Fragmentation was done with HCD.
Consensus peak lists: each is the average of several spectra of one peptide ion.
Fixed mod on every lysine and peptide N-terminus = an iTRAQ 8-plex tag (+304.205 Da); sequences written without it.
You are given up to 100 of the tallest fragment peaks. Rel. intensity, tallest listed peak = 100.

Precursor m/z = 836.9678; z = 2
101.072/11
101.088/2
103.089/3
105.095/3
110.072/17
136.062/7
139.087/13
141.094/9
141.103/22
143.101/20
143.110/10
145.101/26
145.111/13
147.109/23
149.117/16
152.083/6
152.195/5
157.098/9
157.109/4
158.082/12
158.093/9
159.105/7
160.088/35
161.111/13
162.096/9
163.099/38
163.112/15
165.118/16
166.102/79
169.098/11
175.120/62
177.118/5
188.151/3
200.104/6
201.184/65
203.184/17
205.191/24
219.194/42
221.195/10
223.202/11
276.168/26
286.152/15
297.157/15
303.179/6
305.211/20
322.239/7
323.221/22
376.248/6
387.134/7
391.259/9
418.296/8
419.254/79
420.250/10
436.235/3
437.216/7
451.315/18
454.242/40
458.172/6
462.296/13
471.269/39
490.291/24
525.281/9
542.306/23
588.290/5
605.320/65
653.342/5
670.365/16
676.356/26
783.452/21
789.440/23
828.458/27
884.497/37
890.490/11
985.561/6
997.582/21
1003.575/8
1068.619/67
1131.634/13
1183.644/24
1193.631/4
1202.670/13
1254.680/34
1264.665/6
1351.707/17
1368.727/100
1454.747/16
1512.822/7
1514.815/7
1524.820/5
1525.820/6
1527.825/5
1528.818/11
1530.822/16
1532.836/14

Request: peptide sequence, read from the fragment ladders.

The precursor is at m/z 836.9678, its charge is 2+, and its neutral mass is 1671.921 Da.

y series, C-terminal residue first, counted from water plus a proton (19.018):
y1 175.120: +156.102 = R
y2 303.179: +128.059 = Q
y4 471.269: +168.090 = maybe A + P; order not shown
y5 542.306: +71.037 = A
y6 670.365: +128.059 = Q
y7 783.452: +113.087 = L/I
y8 884.497: +101.045 = T
y9 997.582: +113.085 = L/I
y10 1068.619: +71.037 = A
y11 1183.644: +115.025 = D
y12 1254.680: +71.036 = A
From the last y ion to the intact peptide (MH+): 418.25 = N with the terminal +304.21

The b series is read from the N-terminus and starts from a proton (1.007):
b1 419.254: +418.247 = N with the terminal +304.21
b2 490.291: +71.037 = A
b3 605.320: +115.029 = D
b4 676.356: +71.036 = A
b5 789.440: +113.084 = L/I
b6 890.490: +101.050 = T
b7 1003.575: +113.085 = L/I
b8 1131.634: +128.059 = Q
b9 1202.670: +71.036 = A

Combined: NADALTLQA<gap 168.090>QR. These steps give only the mass of each gap. L stands for leucine or isoleucine, which have the same mass.

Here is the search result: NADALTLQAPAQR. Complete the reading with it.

- PA: calculated 168.090, observed 168.090
Calculated mass 1671.921 Da; observed 1671.921 Da.

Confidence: almost certain
Peak assignments:
mz,ion
419.25,b1+
1068.62,y10+
605.32,b3+
175.12,y1+
454.24,y4-NH3+
471.27,y4+
884.50,y8+
1254.68,y12+
828.46,precursor-NH3++
676.36,b4+
490.29,b2+
1183.64,y11+
789.44,b5+
542.31,y5+
141.10,AP-CO internal
783.45,y7+
997.58,y9+
305.21,intact tag
670.37,y6+
286.15,y2-NH3+
297.16,QAP internal
1131.63,b8+
1202.67,b9+
462.30,a2+
890.49,b6+
169.10,AP internal
101.07,imm Q
420.25,b1+ 13C
525.28,y5-NH3+
158.09,y1-NH3+
391.26,a1+
1003.58,b7+
985.56,b7-H2O+
303.18,y2+
200.10,QA internal
653.34,y6-NH3+
588.29,b3-NH3+
157.11,y1-H2O+